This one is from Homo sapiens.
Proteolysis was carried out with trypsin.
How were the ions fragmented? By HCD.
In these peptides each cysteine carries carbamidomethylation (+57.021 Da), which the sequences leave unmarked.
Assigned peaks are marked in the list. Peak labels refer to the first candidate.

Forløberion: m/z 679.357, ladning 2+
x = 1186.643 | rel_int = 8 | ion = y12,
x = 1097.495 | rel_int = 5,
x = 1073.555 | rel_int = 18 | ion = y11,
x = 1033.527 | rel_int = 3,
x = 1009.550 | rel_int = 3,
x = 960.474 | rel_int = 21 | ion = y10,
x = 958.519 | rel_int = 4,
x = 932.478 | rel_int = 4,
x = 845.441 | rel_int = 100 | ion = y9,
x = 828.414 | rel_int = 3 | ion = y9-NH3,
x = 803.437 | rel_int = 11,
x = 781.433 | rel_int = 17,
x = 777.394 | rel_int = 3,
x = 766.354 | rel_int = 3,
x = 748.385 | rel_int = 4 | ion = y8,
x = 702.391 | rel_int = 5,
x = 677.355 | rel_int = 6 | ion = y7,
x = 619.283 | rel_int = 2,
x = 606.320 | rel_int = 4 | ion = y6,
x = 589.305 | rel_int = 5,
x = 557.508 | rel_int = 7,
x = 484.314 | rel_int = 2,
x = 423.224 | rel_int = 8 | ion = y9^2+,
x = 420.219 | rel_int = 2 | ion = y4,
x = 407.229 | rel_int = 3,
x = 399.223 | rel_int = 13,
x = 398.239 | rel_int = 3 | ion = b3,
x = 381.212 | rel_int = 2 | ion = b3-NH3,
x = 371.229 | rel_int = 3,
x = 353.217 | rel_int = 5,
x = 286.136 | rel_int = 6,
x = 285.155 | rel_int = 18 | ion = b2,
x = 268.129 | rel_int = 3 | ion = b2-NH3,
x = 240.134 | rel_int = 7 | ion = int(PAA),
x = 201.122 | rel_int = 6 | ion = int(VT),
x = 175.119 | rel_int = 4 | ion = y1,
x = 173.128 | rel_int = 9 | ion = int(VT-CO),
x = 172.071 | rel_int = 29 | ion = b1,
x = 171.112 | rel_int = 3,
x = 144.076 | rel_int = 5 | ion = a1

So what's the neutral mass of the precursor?
Computed: 1356.699 Da. Method: (m/z − 1.00728) × 2.

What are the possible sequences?
(+43.01)-QILDPAASVTGSR
Confidence: 0.99
Could also be: none

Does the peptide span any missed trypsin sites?
Missed sites: 0.

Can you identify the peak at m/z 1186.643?
The ion y12 accounts for m/z 1186.643: the last 12 residues (ILDPAASVTGSR), charge 1+.